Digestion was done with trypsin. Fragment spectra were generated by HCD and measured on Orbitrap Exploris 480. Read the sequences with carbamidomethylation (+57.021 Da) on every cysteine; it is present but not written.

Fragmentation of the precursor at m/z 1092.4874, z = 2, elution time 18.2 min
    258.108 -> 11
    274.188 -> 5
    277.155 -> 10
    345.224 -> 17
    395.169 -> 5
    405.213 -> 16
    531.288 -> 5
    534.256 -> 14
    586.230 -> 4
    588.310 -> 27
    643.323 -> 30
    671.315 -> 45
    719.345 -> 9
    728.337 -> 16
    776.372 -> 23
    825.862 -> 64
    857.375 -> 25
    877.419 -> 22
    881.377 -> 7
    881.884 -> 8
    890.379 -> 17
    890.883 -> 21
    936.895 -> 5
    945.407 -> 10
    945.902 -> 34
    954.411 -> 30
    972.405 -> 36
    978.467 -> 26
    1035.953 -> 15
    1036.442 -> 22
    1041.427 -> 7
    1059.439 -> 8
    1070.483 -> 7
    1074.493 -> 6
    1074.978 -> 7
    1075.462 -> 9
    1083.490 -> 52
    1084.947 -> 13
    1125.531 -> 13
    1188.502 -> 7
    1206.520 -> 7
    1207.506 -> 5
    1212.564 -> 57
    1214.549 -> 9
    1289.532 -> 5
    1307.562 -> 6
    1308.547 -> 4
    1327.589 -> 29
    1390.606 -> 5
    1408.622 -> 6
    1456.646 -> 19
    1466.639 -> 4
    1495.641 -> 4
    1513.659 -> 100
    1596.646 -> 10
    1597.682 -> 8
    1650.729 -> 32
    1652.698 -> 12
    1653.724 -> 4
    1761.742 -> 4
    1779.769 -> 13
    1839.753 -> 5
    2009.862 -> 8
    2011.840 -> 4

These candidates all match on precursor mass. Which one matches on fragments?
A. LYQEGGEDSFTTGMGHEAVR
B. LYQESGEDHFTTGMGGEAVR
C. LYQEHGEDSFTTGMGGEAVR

LYQEHGEDSFTTGMGGEAVR, labeled C. Count the b and y ions that match: 13 for A, 25 for B and 33 for C.

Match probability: 99%
Peak labels: 258.108 is internal QE, 274.188 is y2, 277.155 is b2, 345.224 is y3, 395.169 is internal QEH, 405.213 is b3, 531.288 is y5, 534.256 is b4, 588.310 is y6, 643.323 is a5, 671.315 is b5, 719.345 is y7, 728.337 is b6, 776.372 is y8, 825.862 is y16²⁺, 857.375 is b7, 877.419 is y9, 881.377 is y17-H2O²⁺, 881.884 is y17-NH3²⁺, 890.379 is y17²⁺, 890.883 is y17²⁺ iso1, 945.407 is y18-H2O²⁺, 945.902 is y18-NH3²⁺, 954.411 is y18²⁺, 972.405 is b8, 978.467 is y10, 1035.953 is y19²⁺, 1041.427 is b9-H2O, 1059.439 is b9, 1083.490 is p-H2O²⁺, 1125.531 is y11, 1188.502 is b10-H2O, 1206.520 is b10, 1212.564 is y12, 1289.532 is b11-H2O, 1307.562 is b11, 1327.589 is y13, 1390.606 is b12-H2O, 1408.622 is b12, 1456.646 is y14, 1495.641 is y15-H2O, 1513.659 is y15, 1596.646 is b14, 1650.729 is y16, 1761.742 is y17-H2O, 1779.769 is y17, 1839.753 is b17, 2009.862 is b19